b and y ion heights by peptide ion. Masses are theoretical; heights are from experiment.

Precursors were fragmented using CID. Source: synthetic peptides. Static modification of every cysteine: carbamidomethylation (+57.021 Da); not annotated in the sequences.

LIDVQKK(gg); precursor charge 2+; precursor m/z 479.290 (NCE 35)
BEGIN PEAKS
731.405 [100.0] (y5)
227.175 [24.0] (b2)
517.309 [23.0] (y3)
616.378 [17.0] (y4)
422.748 [16.0] (y6^2)
342.202 [15.0] (b3)
441.271 [14.0] (b4)
389.251 [12.0] (y2)
366.206 [5.0] (y5^2)
261.156 [3.0] (y1)
569.329 [3.0] (b5)
844.489 [3.0] (y6)
END PEAKS

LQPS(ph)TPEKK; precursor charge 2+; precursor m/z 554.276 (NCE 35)
BEGIN PEAKS
866.402 [100.0] (y7)
506.201 [60.0] (b4)
242.150 [48.0] (b2)
433.705 [25.0] (y7^2)
385.178 [23.0] (y6^2)
769.349 [17.0] (y6)
275.208 [7.0] (y2)
501.303 [6.0] (y4)
481.223 [4.0] (b8^2)
602.351 [4.0] (y5)
833.344 [4.0] (b7)
497.734 [3.0] (y8^2)
404.250 [2.0] (y3)
961.439 [2.0] (b8)
END PEAKS

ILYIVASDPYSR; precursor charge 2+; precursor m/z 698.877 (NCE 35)
BEGIN PEAKS
795.363 [100.0] (y7)
724.326 [83.0] (y6)
894.432 [72.0] (y8)
673.428 [56.0] (b6)
637.294 [55.0] (y5)
522.267 [54.0] (y4)
602.391 [50.0] (b5)
390.239 [30.0] (b3)
875.487 [27.0] (b8)
503.323 [25.0] (b4)
1007.516 [23.0] (y9)
585.793 [20.0] (y10^2)
760.460 [20.0] (b7)
1170.579 [20.0] (y10)
504.261 [10.0] (y9^2)
227.175 [6.0] (b2)
447.719 [2.0] (y8^2)
642.335 [2.0] (y11^2)
1135.603 [2.0] (b10)
1222.635 [2.0] (b11)
262.151 [1.0] (y2)
425.214 [1.0] (y3)
END PEAKS

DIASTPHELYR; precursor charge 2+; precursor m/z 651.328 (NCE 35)
BEGIN PEAKS
814.421 [100.0] (y6)
537.272 [50.0] (y9^2)
915.468 [21.0] (y7)
1002.500 [21.0] (y8)
593.814 [20.0] (y10^2)
407.714 [17.0] (y6^2)
501.754 [15.0] (y8^2)
1073.537 [15.0] (y9)
229.118 [13.0] (b2)
300.155 [13.0] (b3)
451.266 [8.0] (y3)
338.182 [7.0] (y2)
359.188 [6.0] (y5^2)
580.309 [6.0] (y4)
717.368 [6.0] (y5)
458.238 [5.0] (y7^2)
851.389 [5.0] (b8)
964.473 [5.0] (b9)
1127.537 [4.0] (b10)
387.187 [3.0] (b4)
488.235 [2.0] (b5)
585.288 [2.0] (b6)
722.347 [2.0] (b7)
426.198 [1.0] (b8^2)
END PEAKS

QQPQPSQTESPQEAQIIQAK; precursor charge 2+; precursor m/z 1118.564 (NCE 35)
BEGIN PEAKS
990.505 [100.0] (y18^2)
877.950 [32.0] (y16^2)
1212.658 [20.0] (y11)
1754.892 [15.0] (y16)
1442.749 [11.0] (y13)
1125.626 [8.0] (y10)
1341.701 [6.0] (y12)
771.472 [5.0] (y7)
1054.535 [5.0] (y19^2)
459.293 [4.0] (y4)
1980.003 [4.0] (y18)
572.377 [3.0] (y5)
700.435 [3.0] (y6)
900.515 [3.0] (y8)
1024.469 [3.0] (b9)
482.236 [2.0] (b4)
1570.807 [2.0] (y14)
346.208 [1.0] (y3)
1777.835 [1.0] (b16)
END PEAKS

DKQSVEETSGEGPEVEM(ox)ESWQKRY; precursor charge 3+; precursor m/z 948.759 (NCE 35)
BEGIN PEAKS
1143.995 [100.0] (y19^2)
1237.045 [75.5] (y21^2)
1014.952 [40.4] (y17^2)
827.880 [38.3] (y13^2)
1079.473 [38.3] (y18^2)
1193.529 [27.7] (y20^2)
964.428 [20.2] (y16^2)
867.447 [12.8] (y6)
1190.517 [11.7] (b11)
799.369 [10.6] (y12^2)
558.288 [9.6] (b5)
687.331 [9.6] (b6)
892.401 [9.6] (y14^2)
686.322 [8.5] (y10^2)
917.421 [7.4] (b8)
780.415 [6.4] (y5)
816.373 [6.4] (b7)
1272.568 [6.4] (y9)
372.188 [5.3] (b3)
572.266 [5.3] (y8^2)
594.336 [5.3] (y4)
996.490 [5.3] (y7)
338.182 [4.3] (y2)
466.277 [4.3] (y3)
1004.453 [4.3] (b9)
434.227 [3.2] (y6^2)
636.788 [3.2] (y9^2)
851.376 [3.2] (b16^2)
1061.475 [3.2] (b10)
1247.539 [3.2] (b12)
459.220 [2.1] (b4)
595.762 [2.1] (b11^2)
737.321 [2.1] (b14^2)
786.855 [2.1] (b15^2)
989.415 [2.1] (b18^2)
1371.636 [2.1] (y10)
1473.634 [2.1] (b14)
1654.753 [2.1] (y13)
750.843 [1.1] (y11^2)
924.894 [1.1] (b17^2)
1125.971 [1.1] (b20^2)
1572.702 [1.1] (b15)
END PEAKS

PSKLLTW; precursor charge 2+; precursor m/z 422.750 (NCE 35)
BEGIN PEAKS
640.403 [100.0] (b6)
306.145 [78.3] (y2)
747.440 [73.9] (y6)
205.097 [71.7] (y1)
539.355 [43.5] (b5)
660.408 [37.0] (y5)
313.187 [23.9] (b3)
185.092 [10.9] (b2)
320.705 [8.7] (b6^2)
532.313 [4.3] (y4)
426.271 [2.2] (b4)
END PEAKS

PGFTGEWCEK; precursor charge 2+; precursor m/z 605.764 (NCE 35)
BEGIN PEAKS
808.329 [100.0] (y6)
909.377 [82.0] (y7)
1113.467 [46.0] (y9)
622.265 [44.0] (y4)
1056.446 [40.0] (y8)
589.262 [28.0] (b6)
436.186 [24.0] (y3)
302.150 [23.0] (b3)
751.308 [21.0] (y5)
1064.414 [18.0] (b9)
403.198 [14.0] (b4)
775.341 [9.0] (b7)
455.192 [8.0] (y7^2)
460.219 [7.0] (b5)
528.726 [7.0] (y8^2)
276.155 [5.0] (y2)
557.237 [5.0] (y9^2)
935.372 [5.0] (b8)
404.668 [3.0] (y6^2)
END PEAKS